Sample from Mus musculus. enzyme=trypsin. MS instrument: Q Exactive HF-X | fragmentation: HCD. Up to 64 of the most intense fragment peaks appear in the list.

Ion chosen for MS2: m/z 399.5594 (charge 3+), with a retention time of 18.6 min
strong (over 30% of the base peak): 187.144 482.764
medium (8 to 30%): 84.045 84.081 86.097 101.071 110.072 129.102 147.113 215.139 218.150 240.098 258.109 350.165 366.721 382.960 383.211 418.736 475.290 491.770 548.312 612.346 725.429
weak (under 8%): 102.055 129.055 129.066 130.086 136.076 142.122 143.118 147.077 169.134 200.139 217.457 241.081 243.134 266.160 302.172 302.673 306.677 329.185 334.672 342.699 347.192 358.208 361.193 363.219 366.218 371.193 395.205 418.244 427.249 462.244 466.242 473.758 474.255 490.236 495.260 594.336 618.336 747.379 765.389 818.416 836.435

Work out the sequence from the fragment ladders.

Precursor: m/z 399.5594; charge: 3+; neutral mass: 1195.656 Da.

From a start of water plus a proton (19.018), the y ions read from the C-terminal end:
y1 147.113: +128.095 = K
y2 218.150: +71.037 = A
y3 347.192: +129.042 = E
y4 475.290: +128.098 = K
y5 612.346: +137.056 = H
y6 725.429: +113.083 = L/I
Last y ion to MH+: 471.23 = a gap (residues unknown)

Reading, N- to C-terminus: {471.23}LHKEAK (unresolved stretches are given as masses). L stands for leucine or isoleucine, which have the same mass.

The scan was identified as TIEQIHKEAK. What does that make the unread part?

471.23 Da is TIEQ, whose residues add up to 471.233.
The whole peptide comes to 1195.656 Da, against 1195.656 measured.

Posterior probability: 99%
Fragment matches:
147.113 y1
218.150 y2
347.192 y3
475.290 y4
612.346 y5
306.677 y5++
725.429 y6
363.219 y6++
427.249 y7++
491.770 y8++
548.312 y9++
215.139 b2
129.102 y1-H2O
130.086 y1-NH3
200.139 y2-H2O
329.185 y3-H2O
594.336 y5-H2O
418.244 y7-H2O++
418.736 y7-NH3++
482.764 y8-H2O++
187.144 a2
240.098 internal-EQ-H2O
243.134 internal-IE
258.109 internal-EQ
266.160 internal-HK
371.193 internal-IEQ
395.205 internal-HKE
466.242 internal-HKEA
84.045 imm. E-H2O
84.081 imm. K-NH3
86.097 imm. L/I
101.071 imm. Q
102.055 imm. E
110.072 imm. H